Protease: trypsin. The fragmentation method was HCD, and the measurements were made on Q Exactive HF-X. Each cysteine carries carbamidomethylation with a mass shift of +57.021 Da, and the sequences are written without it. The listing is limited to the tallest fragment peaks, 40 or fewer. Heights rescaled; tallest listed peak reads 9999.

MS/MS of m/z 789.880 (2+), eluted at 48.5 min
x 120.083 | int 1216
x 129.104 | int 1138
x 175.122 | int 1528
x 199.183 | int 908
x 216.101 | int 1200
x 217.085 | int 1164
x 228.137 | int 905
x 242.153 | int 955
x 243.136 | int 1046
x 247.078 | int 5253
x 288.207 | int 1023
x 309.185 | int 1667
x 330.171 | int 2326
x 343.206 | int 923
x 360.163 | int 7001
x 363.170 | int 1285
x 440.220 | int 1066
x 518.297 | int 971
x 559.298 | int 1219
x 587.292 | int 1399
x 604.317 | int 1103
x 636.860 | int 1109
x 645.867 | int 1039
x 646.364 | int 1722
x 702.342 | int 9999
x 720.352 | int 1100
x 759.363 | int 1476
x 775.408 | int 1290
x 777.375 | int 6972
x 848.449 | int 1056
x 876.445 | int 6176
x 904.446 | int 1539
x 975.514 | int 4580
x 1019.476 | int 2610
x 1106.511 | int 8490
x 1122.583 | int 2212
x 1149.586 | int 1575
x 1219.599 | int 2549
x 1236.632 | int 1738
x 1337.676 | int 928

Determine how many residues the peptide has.
13 residues long.

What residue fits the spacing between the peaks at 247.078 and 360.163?
Observed 113.085, residue mass 113.084, matched to leucine or isoleucine (L/I).

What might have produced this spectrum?
MDLLSDEEQTEIR
Assignment confidence: near certain, 99%

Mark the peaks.
* 175.122 = y1
* 247.078 = b2
* 288.207 = y2
* 360.163 = b3
* 518.297 = y4
* 646.364 = y5
* 775.408 = y6
* 904.446 = y7
* 1019.476 = y8
* 1106.511 = y9
* 1219.599 = y10

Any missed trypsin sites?
None.

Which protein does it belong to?
Small ribosomal subunit biogenesis GTPase RsgA (rsgA, A0A1D2LHF2, Brochothrix thermosphacta), residues 115 to 127.

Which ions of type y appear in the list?
y1, y2, y4, y5, y6, y7, y8, y9 and y10.

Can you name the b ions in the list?
b2 and b3.